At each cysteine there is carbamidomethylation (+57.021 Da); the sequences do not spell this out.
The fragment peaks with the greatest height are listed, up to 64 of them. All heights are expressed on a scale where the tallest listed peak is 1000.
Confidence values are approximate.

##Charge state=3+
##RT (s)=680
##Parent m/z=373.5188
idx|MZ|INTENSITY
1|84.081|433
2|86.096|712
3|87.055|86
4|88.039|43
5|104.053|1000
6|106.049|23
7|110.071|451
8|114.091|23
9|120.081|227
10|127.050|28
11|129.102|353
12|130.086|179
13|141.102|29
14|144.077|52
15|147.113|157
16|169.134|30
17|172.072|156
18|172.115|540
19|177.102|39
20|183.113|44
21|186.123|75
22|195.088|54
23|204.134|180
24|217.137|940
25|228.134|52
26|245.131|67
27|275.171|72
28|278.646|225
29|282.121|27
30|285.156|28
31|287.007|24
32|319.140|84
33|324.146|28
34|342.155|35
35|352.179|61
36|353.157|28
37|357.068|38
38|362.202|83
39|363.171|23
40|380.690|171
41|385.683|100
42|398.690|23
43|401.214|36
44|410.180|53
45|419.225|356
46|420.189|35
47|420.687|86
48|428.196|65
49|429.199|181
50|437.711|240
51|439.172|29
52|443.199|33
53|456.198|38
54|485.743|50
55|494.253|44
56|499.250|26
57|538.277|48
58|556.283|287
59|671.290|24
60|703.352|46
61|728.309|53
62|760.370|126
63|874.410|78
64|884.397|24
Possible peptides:
- MINGFHGSAGK - firm
Modifications: none | Error: +0.6 ppm | Intensity explained: 84% | Cleavages seen: 10 of 10 | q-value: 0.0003 | Observed mass: 1117.535 Da | Residues whose order the peaks leave open: none
What each peak is: immonium K-NH3 (84.081), immonium L/I (86.096), immonium N (87.055), immonium M (104.053), immonium H (110.071), immonium F (120.081), y1-H2O (129.102), y1-NH3 (130.086), NG-CO internal (144.077), y1 (147.113), NG internal (172.072), y2-H2O (186.123), HG internal (195.088), y2 (204.134), a2 (217.137), IN internal (228.134), b2 (245.131), y3 (275.171), y6++ (278.646), HGS internal (282.121), ING internal (285.156), NGF internal (319.140), GFH internal (342.155), y7++ (352.179), HGSA internal (353.157), y4 (362.202), y8++ (380.690), y5-H2O (401.214), y5 (419.225), y9-NH3++ (429.199), y9++ (437.711), NGFH internal (456.198), y10-NH3++ (485.743), y10++ (494.253), y6-H2O (538.277), y6 (556.283), y7 (703.352), y8 (760.370), y9 (874.410)

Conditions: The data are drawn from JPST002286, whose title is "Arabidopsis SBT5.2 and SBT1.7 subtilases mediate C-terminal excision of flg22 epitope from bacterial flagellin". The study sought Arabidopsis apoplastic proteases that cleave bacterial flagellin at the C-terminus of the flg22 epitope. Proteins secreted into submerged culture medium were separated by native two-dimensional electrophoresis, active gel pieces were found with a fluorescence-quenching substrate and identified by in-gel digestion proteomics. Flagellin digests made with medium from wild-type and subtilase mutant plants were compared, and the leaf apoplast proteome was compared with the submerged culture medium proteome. Experimental condition: organism: Arabidopsis thaliana; strain: Columbia; material: native 2D gel piece of submerged culture medium; genotype: wild type; medium: B5 liquid medium with 1% sucrose; extract: in-gel Lys-C/trypsin digest. Proteolysis: trypsin. Note that the data were acquired on Q Exactive with HCD fragmentation.